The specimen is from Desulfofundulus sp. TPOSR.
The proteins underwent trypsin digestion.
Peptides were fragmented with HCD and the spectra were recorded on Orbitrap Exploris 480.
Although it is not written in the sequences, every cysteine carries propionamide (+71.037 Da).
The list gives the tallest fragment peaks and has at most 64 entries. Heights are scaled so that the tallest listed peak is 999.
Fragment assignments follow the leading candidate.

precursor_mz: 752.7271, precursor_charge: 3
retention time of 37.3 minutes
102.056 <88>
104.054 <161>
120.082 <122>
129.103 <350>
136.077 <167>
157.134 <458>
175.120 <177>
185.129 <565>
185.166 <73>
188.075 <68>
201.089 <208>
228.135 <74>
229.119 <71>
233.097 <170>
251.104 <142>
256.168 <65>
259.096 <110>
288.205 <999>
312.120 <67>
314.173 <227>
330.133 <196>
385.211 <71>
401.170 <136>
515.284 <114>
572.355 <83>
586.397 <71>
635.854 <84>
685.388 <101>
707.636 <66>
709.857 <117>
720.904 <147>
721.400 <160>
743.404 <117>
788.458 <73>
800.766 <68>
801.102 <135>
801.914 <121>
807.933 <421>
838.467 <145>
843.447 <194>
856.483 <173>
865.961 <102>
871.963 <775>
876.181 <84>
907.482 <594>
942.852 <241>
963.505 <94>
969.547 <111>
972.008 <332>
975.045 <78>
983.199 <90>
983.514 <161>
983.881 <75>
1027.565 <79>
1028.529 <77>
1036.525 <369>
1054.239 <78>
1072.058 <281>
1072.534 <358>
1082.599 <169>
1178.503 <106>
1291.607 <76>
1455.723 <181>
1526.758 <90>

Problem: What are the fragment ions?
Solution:
175.12: y1+ +R
288.21: y2+ +I
635.85: y11++
685.39: y12++ +V
720.90: y13++ +A
807.93: y14++ +C
843.45: y15++ +A
871.96: y16++ +G
907.48: y17++ +A
972.01: y18++ +E
1036.53: y19++ +E
185.13: b2+ +IA
314.17: b3+ +E
157.13: a2+
201.09: internal AE
229.12: internal DI
259.10: internal EE
312.12: internal AEE-H2O
330.13: internal AEE
401.17: internal AEEA
102.06: immonium E
104.05: immonium M
721.40: y13++ 13C

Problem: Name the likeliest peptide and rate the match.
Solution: IAEEAGACAVMALERVPADIR
Est. probability: 99%